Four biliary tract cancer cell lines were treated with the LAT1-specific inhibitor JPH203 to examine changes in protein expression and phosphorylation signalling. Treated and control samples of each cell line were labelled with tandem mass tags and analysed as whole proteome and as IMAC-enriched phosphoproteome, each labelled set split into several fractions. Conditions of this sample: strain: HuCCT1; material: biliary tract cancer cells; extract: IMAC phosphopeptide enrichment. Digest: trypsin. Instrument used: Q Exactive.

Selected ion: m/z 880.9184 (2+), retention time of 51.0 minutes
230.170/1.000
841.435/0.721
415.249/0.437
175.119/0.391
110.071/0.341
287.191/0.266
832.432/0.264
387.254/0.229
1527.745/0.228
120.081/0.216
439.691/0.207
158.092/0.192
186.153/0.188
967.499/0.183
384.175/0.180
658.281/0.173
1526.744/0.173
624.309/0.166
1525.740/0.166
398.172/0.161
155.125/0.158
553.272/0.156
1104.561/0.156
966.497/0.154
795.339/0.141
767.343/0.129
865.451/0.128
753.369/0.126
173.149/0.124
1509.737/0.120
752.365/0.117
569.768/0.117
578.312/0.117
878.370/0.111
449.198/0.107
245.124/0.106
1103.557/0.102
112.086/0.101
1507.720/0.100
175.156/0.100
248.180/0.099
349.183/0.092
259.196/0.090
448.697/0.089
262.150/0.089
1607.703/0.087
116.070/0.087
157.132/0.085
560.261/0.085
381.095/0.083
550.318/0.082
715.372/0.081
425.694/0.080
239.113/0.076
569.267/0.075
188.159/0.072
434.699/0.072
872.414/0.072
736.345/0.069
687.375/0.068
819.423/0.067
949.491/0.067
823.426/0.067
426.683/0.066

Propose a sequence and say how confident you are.
[+229.1629]-GQY[+79.9663]HTLQAGFSSR
How sure: very high

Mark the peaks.
Imm-H (110.071) | Imm-R-NH3 (112.086) | Imm-F (120.081) | y1-NH3 (158.092) | y1 (175.119) | intact tag (230.170) | y2-NH3 (245.124) | a1 (259.196) | y2 (262.150) | b1 (287.191) | y3 (349.183) | a2 (387.254) | b2 (415.249) | y5 (553.272) | b7-H2O^2 (560.261) | b7^2 (569.267) | y6 (624.309) | b3 (658.281) | y7 (752.365) | a4 (767.343) | b4 (795.339) | y8 (865.451) | b5-H2O (878.370) | y9 (966.497) | y9 isotope (967.499) | y10 (1103.557)

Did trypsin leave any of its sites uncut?
Missed cleavages: none.